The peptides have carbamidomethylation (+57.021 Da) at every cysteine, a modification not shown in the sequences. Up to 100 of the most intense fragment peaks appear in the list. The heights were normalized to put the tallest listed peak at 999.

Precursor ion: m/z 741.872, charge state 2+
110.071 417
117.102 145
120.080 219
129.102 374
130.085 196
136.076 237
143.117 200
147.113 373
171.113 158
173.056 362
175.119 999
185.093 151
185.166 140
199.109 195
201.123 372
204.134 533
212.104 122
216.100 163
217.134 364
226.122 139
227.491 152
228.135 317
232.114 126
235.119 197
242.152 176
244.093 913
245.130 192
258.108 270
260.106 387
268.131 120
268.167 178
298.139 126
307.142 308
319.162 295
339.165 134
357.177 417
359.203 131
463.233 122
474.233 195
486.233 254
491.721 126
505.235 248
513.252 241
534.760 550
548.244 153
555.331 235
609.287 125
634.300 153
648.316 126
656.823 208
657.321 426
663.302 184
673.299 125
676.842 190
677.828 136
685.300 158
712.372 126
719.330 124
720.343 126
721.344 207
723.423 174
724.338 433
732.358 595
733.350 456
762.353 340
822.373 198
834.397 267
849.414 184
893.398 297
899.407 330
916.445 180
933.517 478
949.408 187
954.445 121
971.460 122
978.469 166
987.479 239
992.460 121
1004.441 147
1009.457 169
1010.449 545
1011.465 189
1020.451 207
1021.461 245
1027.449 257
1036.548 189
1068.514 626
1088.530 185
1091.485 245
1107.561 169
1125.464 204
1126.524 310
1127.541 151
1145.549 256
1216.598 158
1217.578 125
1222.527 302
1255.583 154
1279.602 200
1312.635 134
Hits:
#1 GLPFPHEAVEVCK	99%
PTMs: only the fixed ones | Monoisotopic mass: 1481.7337 Da | Bonds covered: 7 of 12 | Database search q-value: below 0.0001 | Taxon: Bos taurus
Fragment annotation: 110.071 is imm(H), 120.080 is imm(F), 129.102 is y(1)-H2O, 130.085 is y(1)-NH3, 143.117 is a(2), 147.113 is y(1), 171.113 is b(2), 268.167 is b(3), 307.142 is y(2), 486.233 is y(8) 2+, 534.760 is y(9) 2+, 656.823 is y(11) 2+, 834.397 is y(7), 971.460 is y(8), 1068.514 is y(9), 1312.635 is y(11)

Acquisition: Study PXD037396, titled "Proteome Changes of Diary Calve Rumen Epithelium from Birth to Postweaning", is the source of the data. The sample material stems from Bos taurus. Sample conditions: strain: Holstein; material: rumen epithelium. Enzymatic digestion was performed using trypsin. The instrument in this experiment was Q Exactive HF; ions were fragmented by HCD.